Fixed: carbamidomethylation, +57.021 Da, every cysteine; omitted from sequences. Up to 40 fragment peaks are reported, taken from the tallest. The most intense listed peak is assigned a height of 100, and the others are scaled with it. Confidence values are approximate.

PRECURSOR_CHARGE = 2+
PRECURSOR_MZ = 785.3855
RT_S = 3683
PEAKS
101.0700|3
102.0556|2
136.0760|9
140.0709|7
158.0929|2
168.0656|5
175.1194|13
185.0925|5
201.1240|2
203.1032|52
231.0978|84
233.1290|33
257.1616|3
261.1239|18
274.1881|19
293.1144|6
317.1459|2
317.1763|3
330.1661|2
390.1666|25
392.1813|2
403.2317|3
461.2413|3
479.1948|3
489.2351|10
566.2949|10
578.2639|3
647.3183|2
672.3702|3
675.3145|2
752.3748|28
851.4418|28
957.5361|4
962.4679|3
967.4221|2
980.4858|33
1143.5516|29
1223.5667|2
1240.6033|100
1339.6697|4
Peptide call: TEVPYEVWYEVR, 0.99
Modifications: none
Molecular formula: C74H104N16O22
Calculated mass: 1568.7511 Da
Mass error: +3.4 ppm
Cleavages seen: 10 of 11
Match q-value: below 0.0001
From protein: BIG2 domain-containing protein (HMPREF9195_01118, A0AA87TEW6)
Position in protein: 447-458
Neutral mass: 1568.756 Da
Order taken from the database: T1-E2
Fragment matches:
  102.06 imm. E
  136.08 imm. Y
  158.09 y1-NH3
  175.12 y1
  203.10 a2
  231.10 b2
  233.13 internal PY-CO
  257.16 y2-NH3
  261.12 internal PY
  274.19 y2
  293.11 internal YE
  330.17 b3
  390.17 internal PYE
  392.18 internal YEV
  403.23 y3
  479.19 internal WYE
  489.24 internal EVPY
  566.29 y4
  578.26 internal YEVW
  675.31 internal PYEVW
  752.37 y5
  851.44 y6
  962.47 y7-H2O
  980.49 y7
  1143.55 y8
  1223.57 y9-NH3
  1240.60 y9
  1339.67 y10

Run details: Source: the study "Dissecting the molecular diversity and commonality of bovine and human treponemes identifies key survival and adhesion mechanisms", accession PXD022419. Digest: trypsin. Acquisition was done on Q Exactive.